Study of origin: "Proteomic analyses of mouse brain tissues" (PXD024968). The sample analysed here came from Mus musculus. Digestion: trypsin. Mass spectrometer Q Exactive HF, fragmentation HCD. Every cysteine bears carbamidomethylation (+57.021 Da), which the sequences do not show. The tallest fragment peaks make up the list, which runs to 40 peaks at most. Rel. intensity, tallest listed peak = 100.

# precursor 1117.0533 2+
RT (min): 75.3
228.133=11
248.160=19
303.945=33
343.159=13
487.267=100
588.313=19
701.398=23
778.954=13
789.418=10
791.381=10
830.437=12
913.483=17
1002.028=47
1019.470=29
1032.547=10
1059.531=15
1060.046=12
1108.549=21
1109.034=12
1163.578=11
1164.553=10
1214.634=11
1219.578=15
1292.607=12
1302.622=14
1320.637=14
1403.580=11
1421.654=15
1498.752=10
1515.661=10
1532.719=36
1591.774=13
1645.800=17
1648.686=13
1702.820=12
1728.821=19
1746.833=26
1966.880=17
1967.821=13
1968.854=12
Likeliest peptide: DDFRKELDSITPDITPGWK 90%
Modified residues: none | Elemental formula: C100H153N25O33 | Calculated mass: 2232.1063 Da | Precursor error: -6.4 ppm | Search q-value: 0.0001 | From protein: MICOS complex subunit Mic60 (Immt, Q8CAQ8) | Position in protein: 366-384 | Organism: Mus musculus
Peaks accounted for: 487.267 is y4 | 1002.028 is y17++ | 1532.719 is b13 | 1019.470 is b8 | 1746.833 is b15 | 701.398 is y6 | 1108.549 is precursor-NH3++ | 1728.821 is b15-H2O | 588.313 is y5 | 1645.800 is b14 | 913.483 is y8 | 1059.531 is y18++ | 1219.578 is b10 | 1302.622 is b11-H2O | 1320.637 is b11 | 1214.634 is y11 | 791.381 is b6